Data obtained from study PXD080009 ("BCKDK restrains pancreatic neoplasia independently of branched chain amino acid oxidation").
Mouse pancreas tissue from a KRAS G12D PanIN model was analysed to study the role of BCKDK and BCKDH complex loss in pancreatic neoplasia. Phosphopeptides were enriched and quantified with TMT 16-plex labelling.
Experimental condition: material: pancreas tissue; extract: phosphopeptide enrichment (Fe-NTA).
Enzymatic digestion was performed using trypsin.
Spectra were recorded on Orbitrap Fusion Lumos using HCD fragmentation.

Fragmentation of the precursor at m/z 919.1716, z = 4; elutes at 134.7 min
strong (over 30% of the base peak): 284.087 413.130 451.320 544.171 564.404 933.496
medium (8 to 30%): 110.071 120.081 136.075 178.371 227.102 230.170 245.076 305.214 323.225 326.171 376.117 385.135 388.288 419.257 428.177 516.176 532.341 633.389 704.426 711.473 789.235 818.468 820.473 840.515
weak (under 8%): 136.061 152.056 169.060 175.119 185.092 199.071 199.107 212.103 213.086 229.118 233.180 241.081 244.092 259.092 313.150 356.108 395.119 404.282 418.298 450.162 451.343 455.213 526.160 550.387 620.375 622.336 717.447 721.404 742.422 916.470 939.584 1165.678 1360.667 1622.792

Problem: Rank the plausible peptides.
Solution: (tmtpro)-NLTANDPSQDYVAS(ph)DC(cam)EEDPEVEFLK(tmtpro)
Confidence: probable
Other possibilities: (tmtpro)-NLTANDPSQDY(ph)VASDC(cam)EEDPEVEFLK(tmtpro) [unlikely]
These differ only in where the modification sits.

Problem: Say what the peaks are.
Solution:
immonium F	120.081
immonium Y	136.075
tag ion	305.214
int. PSQ	313.150
int. PEV	326.171
b1	419.257
int. DPSQ	428.177
y1	451.320
int. PEVE	455.213
b2	532.341
y2	564.404
b3	633.389
b4	704.426
y3	711.473
b5	818.468
y4	840.515
b6-NH3	916.470
b6	933.496
y5	939.584
y7	1165.678
b10	1360.667
b12	1622.792

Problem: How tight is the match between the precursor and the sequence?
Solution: Expected m/z 919.1742; deviation -2.8 ppm.

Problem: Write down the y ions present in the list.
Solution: y1, y2, y3, y4, y5 and y7.

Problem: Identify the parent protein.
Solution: Corepressor interacting with RBPJ 1 (Cir1, Q9DA19), residues 189 to 214.